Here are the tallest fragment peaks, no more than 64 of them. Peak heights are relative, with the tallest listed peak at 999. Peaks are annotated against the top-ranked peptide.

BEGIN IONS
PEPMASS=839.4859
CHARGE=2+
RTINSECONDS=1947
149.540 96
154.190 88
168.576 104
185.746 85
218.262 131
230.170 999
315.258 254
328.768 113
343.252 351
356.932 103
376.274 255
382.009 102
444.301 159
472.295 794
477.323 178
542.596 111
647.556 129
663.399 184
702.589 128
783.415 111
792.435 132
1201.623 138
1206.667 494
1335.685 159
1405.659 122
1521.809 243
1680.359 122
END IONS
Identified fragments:
y1: 376.27
y2: 477.32
y3: 663.40
y4: 792.44
y8: 1206.67
b1: 343.25
b2: 472.30
a1: 315.26
a2: 444.30
tag ion: 230.17
Best candidate: [TMT6plex]-IEPGLFEWTK[TMT6plex] [0.99]
Calculated mass: 1676.9543 Da
Precursor mass error: +1.7 ppm
Intensity explained: 65%
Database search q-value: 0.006
Protein: Ubiquitin associated and SH3 domain containing B (UBASH3B, A0A8V1ABG4)
Neutral mass: 1676.957 Da

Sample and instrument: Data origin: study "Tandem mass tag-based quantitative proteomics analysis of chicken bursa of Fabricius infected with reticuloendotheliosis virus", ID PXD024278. Organism of origin: Gallus gallus. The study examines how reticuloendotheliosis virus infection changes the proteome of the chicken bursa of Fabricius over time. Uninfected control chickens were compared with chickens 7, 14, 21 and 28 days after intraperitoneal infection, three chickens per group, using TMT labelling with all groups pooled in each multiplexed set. Recorded for this sample: strain: specific-pathogen-free chicken; material: bursa of Fabricius; fraction: 5. The protein sample was treated with trypsin for digestion. The measurements used Q Exactive Plus as the mass spectrometer and HCD for fragmentation.